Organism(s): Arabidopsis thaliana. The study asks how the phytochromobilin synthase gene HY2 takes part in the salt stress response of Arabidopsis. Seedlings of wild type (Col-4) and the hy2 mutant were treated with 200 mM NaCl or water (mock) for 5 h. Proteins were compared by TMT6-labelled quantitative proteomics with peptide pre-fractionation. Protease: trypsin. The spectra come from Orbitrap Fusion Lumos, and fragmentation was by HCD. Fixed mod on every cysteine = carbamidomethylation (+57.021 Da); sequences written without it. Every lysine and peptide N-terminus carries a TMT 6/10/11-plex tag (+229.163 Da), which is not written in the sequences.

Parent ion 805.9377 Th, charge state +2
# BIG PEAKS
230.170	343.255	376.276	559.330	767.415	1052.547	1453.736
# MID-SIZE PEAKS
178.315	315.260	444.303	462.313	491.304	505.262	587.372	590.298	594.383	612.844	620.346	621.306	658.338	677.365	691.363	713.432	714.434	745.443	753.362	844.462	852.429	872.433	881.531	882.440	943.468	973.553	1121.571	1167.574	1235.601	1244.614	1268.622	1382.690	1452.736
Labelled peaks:
376.276 → y1 +K
491.304 → y2 +D
620.346 → y3 +E
767.415 → y4 +F
882.440 → y5 +D
1052.547 → y7 +GL
1167.574 → y8 +N(+0.98)
1268.622 → y9 +T
343.255 → b1 +I
444.303 → b2 +T
559.330 → b3 +N(+0.98)
844.462 → b6 +GLD
1235.601 → b9 +FED
315.260 → a1
230.170 → intact tag
Peptide: ITN(+0.98)GLDFEDK
Estimated confidence: firm, 99%
Other possibilities: none in contention
Molecular formula: C66[13C]8H117N13[15N]2O24
Calculated mass: 1609.8605 Da
Precursor error: +0.2 ppm
Intensity explained: 65%
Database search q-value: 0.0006
Precursor neutral mass: 1609.861 Da
Residues the ladder does not order: G4-L5